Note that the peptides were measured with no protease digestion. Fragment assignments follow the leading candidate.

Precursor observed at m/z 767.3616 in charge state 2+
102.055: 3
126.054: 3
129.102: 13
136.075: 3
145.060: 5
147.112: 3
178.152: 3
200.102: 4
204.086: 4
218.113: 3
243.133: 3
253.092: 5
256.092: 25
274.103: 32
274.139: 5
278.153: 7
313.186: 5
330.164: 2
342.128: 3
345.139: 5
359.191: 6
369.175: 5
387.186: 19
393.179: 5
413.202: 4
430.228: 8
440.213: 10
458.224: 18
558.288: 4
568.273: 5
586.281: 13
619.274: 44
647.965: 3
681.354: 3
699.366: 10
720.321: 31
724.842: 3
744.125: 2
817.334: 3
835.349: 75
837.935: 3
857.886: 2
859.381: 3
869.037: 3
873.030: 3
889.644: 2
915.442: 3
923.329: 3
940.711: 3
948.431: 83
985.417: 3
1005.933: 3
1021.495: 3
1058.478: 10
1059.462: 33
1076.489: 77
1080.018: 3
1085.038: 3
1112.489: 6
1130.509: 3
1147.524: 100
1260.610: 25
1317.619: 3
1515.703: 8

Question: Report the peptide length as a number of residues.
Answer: It contains 14 residues.

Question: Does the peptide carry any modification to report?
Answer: The answer is no.

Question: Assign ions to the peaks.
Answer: 102.055: imm. E; 129.102: y(1)-H2O; 145.060: b(2); 147.112: y(1); 200.102: internal-AQ; 243.133: internal-EL; 256.092: b(3)-H2O; 274.103: b(3); 278.153: y(2); 313.186: internal-LAQ; 330.164: internal-SEL; 342.128: internal-PED; 359.191: a(4); 369.175: b(4)-H2O; 387.186: b(4); 393.179: y(3); 430.228: a(5); 440.213: b(5)-H2O; 458.224: b(5); 558.288: a(6); 568.273: b(6)-H2O; 586.281: b(6); 619.274: y(5); 681.354: b(7)-H2O; 699.366: b(7); 720.321: y(6); 817.334: y(7)-H2O; 835.349: y(7); 915.442: b(9); 948.431: y(8); 1058.478: y(9)-H2O; 1059.462: y(9)-NH3; 1076.489: y(9); 1130.509: y(10)-NH3; 1147.524: y(10); 1260.610: y(11)

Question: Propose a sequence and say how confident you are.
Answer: GSELAQIDTPEDMK
Est. probability: 99%

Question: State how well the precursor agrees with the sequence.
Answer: Since the calculated m/z is 767.3587, the error works out to +3.8 ppm.

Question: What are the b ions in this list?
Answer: b2, b3, b4, b5, b6, b7 and b9.

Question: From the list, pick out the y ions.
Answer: y1, y2, y3, y5, y6, y7, y8, y9, y10 and y11.